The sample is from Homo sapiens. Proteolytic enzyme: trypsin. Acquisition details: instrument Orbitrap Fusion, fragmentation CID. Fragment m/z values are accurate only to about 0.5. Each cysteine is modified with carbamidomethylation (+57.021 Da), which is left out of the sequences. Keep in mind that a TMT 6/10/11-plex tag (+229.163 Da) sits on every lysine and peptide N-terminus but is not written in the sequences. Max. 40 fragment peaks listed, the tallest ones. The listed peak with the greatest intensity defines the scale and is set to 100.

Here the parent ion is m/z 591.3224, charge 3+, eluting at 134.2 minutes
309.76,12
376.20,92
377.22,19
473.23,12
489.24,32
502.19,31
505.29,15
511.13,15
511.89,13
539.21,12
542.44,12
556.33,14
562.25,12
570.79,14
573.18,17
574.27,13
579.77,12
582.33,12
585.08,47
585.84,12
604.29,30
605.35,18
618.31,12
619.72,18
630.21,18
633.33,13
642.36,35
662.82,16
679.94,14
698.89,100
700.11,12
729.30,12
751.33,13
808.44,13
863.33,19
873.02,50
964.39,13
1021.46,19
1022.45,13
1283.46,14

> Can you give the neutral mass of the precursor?
Multiplying (m/z − 1.00728) by 3 gives a neutral mass of 1770.945 Da.

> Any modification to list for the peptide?
No, nothing to report.

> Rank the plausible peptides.
* EVFEETGFDIK, probability 0.99

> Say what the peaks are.
y1 (376.20), y1 M+1 (377.22), y2 (489.24), b7-H2O++ (502.19), b7++ (511.13), b8++ (585.08), y3 (604.29), b9-H2O++ (633.33), b9++ (642.36), b10++ (698.89), y4 (751.33), y5 (808.44), b5 (863.33), b6 (964.39), b7 (1021.46), b7 M+1 (1022.45), b9 (1283.46)

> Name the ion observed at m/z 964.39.
The ion b6 gives the peak at m/z 964.39; it corresponds to the first 6 residues (EVFEET), charge 1+.